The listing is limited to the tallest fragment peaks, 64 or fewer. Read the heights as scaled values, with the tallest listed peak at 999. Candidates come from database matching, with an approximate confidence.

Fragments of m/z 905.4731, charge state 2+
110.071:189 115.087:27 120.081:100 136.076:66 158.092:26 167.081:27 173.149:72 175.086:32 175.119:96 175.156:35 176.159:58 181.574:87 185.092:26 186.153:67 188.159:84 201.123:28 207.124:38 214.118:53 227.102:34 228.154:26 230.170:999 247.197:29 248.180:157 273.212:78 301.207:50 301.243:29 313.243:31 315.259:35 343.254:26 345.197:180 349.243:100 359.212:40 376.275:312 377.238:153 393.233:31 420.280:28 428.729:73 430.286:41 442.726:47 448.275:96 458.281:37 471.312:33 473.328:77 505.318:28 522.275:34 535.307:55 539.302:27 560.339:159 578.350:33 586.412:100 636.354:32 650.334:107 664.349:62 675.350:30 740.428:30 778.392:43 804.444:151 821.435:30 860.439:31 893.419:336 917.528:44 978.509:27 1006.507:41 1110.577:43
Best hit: [TMT6plex]-FASENDLPEW[Oxidation]K[TMT6plex]
Certainty: 90%
Modifications: a TMT 6/10/11-plex tag on the N-terminus, oxidation on W10 and a TMT 6/10/11-plex tag on K11
Elemental formula: C77[13C]8H126N16[15N]2O25
Calculated mass: 1808.9351 Da
Bond coverage: 9 of 10
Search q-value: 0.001
Precursor neutral mass: 1808.932 Da
Order not fixed by the main ion series: P8-E9
Fragment matches:
110.071 189 ?
115.087 27 ?
120.081 100 F immonium
136.076 66 ?
158.092 26 ?
167.081 27 ?
173.149 72 ?
175.086 32 ?
175.119 96 ?
175.156 35 ?
176.159 58 ?
181.574 87 ?
185.092 26 ?
186.153 67 ?
188.159 84 ?
201.123 28 ?
207.124 38 ?
214.118 53 ?
227.102 34 ?
228.154 26 ?
230.170 999 whole tag
247.197 29 ?
248.180 157 ?
273.212 78 ?
301.207 50 ?
301.243 29 ?
313.243 31 ?
315.259 35 ?
343.254 26 ?
345.197 180 ?
349.243 100 a1
359.212 40 ?
376.275 312 y1
377.238 153 b1
393.233 31 ?
420.280 28 a2
428.729 73 ?
430.286 41 ?
442.726 47 ?
448.275 96 b2
458.281 37 ?
471.312 33 ?
473.328 77 ?
505.318 28 ?
522.275 34 ?
535.307 55 b3
539.302 27 ?
560.339 159 y2-H2O
578.350 33 y2
586.412 100 ?
636.354 32 a4
650.334 107 ?
664.349 62 b4
675.350 30 ?
740.428 30 ?
778.392 43 b5
804.444 151 y4
821.435 30 ?
860.439 31 ?
893.419 336 b6
917.528 44 y5
978.509 27 a7
1006.507 41 b7
1110.577 43 ?

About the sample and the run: The sample was taken from Mus musculus. The study asks how loss of the kinases NDR1 and NDR2 in neurons affects brain proteostasis, endocytosis and autophagy. Hippocampi from five neuron-specific Ndr1/2 double knockout mice and five control littermates at postnatal day 20 were TMT 10-plex labelled and analysed for total proteome and phosphoproteome. Only two runs are deposited: one high-pH fraction of the total proteome acquired with two fragmentation methods. Recorded for this sample: strain: C57BL/6J background; material: hippocampus; time: postnatal day 20; extract: total proteome (phospho-enrichment flow-through), high-pH reversed-phase fraction; tmt mix: 5 control and 5 Ndr1/2 double knockout hippocampi; fraction: high-pH fraction 4. Digest: trypsin. Mass spectrometer: Orbitrap Eclipse. Fragmentation method: HCD.